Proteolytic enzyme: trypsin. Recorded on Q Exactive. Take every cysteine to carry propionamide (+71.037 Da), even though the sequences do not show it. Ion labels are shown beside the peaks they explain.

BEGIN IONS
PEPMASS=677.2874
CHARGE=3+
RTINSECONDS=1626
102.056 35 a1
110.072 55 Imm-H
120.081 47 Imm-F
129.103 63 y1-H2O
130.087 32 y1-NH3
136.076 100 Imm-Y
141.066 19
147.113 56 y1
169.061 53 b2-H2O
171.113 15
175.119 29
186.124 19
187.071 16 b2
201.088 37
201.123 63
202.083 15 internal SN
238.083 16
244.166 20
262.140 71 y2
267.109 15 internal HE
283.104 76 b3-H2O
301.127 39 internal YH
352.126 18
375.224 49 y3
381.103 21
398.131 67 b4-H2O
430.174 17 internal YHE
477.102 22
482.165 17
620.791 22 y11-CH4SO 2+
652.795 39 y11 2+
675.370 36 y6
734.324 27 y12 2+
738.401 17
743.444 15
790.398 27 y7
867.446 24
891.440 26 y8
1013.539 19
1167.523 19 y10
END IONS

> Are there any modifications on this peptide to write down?
Yes, it bears oxidation on M9.

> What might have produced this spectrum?
- EGNDFYHEM(+15.99)TDSNVLDK - very strong, 99%

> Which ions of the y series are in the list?
y1, y2, y3, y6, y7, y8, y10, y11 and y12.

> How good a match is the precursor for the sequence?
The m/z should be 677.2863 in theory, so the error is +1.6 ppm.

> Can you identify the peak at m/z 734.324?
m/z 734.324 = y12 2+; the last 12 residues (YHEMTDSNVLDK), charge 2+.